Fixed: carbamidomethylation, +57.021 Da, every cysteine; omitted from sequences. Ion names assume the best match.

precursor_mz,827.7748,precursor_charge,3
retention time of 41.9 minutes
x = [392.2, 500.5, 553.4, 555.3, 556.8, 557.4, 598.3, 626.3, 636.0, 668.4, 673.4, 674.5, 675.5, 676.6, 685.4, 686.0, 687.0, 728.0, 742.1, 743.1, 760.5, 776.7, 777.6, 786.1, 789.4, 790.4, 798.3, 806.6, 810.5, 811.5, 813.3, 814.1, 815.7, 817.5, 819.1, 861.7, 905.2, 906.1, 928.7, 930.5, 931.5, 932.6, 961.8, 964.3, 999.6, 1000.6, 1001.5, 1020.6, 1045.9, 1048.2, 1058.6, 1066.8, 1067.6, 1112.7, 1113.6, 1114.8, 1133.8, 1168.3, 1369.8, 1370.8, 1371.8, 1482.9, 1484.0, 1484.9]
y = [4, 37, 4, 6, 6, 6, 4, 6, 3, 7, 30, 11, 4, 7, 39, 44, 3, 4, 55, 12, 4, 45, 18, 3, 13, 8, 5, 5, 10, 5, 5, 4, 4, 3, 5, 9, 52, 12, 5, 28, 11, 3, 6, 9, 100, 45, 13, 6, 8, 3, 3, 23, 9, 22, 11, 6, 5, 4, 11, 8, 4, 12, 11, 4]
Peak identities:
392.2: y4
555.3: y5 +Y
626.3: y6 +A
789.4: y7 +Y
999.6: y9 +PL
500.5: y9++
1112.7: y10 +L
728.0: y13++ +ENV
776.7: y14++ +P
861.7: y16++ +GL
905.2: y17++ +S
961.8: y18++ +L
1066.8: y20++ +PL
673.4: b6
760.5: b7 +S
817.5: b8 +G
930.5: b9 +L
636.0: b12++ +PEN
1369.8: b13 +V
685.4: b13++
1482.9: b14 +L
742.1: b14++
928.7: b17++ +PLY
964.3: b18++ +A
1045.9: b19++ +Y
1168.3: b22++ +SAS
674.5: b6 isotope
931.5: b9 isotope
1000.6: y9 isotope
1113.6: y10 isotope
1370.8: b13 isotope
1484.0: b14 isotope
Proposed peptides:
#1 AFMPLLSGLPENVLPLYAYSASK: high
Mods: none
Elemental formula: C117H181N25O32S
Explained intensity: 73%
Observed mass: 2480.303 Da

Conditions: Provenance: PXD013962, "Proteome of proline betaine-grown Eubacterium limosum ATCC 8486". Source species: Eubacterium limosum. The sample: strain: ATCC 8486; material: cells; medium: defined medium with 50 mM proline betaine; treatment: growth substrate proline betaine. The proteins were cleaved with trypsin. Measurements were performed with Orbitrap Fusion as the instrument. MS2 resolution: low (0.5 m/z tolerance).